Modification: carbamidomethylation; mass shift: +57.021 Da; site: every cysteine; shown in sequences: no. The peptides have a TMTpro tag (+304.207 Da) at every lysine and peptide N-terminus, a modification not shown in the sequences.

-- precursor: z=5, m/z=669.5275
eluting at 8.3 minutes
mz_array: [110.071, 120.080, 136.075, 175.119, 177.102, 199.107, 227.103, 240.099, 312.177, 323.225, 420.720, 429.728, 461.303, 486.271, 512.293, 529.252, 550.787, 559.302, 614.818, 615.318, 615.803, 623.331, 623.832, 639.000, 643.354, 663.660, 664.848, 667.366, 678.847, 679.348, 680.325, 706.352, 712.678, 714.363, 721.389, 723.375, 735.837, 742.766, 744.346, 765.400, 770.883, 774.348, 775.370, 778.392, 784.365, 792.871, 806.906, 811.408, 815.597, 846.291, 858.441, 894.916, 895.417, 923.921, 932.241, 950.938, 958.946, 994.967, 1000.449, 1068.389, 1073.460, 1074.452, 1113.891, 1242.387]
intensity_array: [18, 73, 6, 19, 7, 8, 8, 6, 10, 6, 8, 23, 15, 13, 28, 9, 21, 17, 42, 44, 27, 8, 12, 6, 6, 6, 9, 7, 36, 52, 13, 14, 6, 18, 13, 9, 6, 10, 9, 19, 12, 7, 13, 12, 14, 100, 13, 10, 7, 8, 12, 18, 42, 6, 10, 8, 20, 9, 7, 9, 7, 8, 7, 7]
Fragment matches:
175.119	y1 +R
312.177	y2 +H
512.293	y4 +VT
811.408	y7 +SPD
744.346	y12^2
792.871	y13^2 +P
894.916	y15^2 +GF
958.946	y16^2 +Q
461.303	b2 +GV
721.389	b4 +ME
858.441	b5 +H
429.728	b5^2
486.271	b6^2 +L
550.787	b7^2 +E
614.818	b8^2 +Q
678.847	b9^2 +Q
714.363	b10^2 +A
778.392	b11^2 +Q
806.906	b12^2 +G
735.837	y12-NH3^2
784.365	y13-NH3^2
420.720	b5-H2O^2
199.107	internal PE-CO
227.103	internal PE
110.071	immonium H
120.080	immonium F
615.318	b8^2 iso1
679.348	b9^2 iso1
Peptide: GVMEHLEQQAQGFPEEFRDSPDVTHR (secure)
Modifications: only the fixed ones
Precursor mass error: -0.0 ppm
Share of listed intensity explained: 64%
Bond coverage: 16 of 25
From protein: Spectrin beta chain, erythrocytic (SPTB, P11277)
Protein positions: 797-822
Taxon: Homo sapiens
Order taken from the database: G1-V2, M3-E4, E15-D19, S20-D22, V23-T24

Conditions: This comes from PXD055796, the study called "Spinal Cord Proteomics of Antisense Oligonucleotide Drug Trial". Organism(s): Homo sapiens. Experimental condition: run type: fraction series; material: spinal cord tissue; extract: high-pH reversed-phase peptide fraction; fraction: 54. The digestion used trypsin. MS instrument: Orbitrap Astral | fragmentation: HCD.